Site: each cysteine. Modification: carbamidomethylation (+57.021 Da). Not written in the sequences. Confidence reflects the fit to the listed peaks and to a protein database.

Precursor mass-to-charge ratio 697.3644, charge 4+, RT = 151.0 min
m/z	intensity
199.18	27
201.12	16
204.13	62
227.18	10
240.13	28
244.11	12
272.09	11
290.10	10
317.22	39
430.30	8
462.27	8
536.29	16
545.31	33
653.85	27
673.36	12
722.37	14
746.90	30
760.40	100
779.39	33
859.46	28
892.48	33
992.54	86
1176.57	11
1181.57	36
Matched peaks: 204.13 y2 +GK; 317.22 y3 +I; 430.30 y4 +I; 992.54 y9; 653.85 y12^2+ +GEK; 746.90 y13^2+ +W; 536.29 b4; 722.37 b5 +W; 779.39 b6 +G; 892.48 b7 +L; 1181.57 b10 +SSD; 199.18 internal II-CO; 201.12 internal LS; 227.18 internal II; 244.11 internal WG; 272.09 internal SSD-H2O; 290.10 internal SSD
Top hit: KYLMWGLSSDLWGEKPNTSYIIGK [0.90]
Modified residues: none | Molecular formula: C130H196N30O36S | Monoisotopic mass: 2785.4149 Da | Precursor error: +4.9 ppm | Bonds covered: 11 of 23 | Precursor neutral mass: 2785.428 Da

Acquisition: The peptides result from digestion with trypsin. For these measurements the instrument was Q Exactive Plus.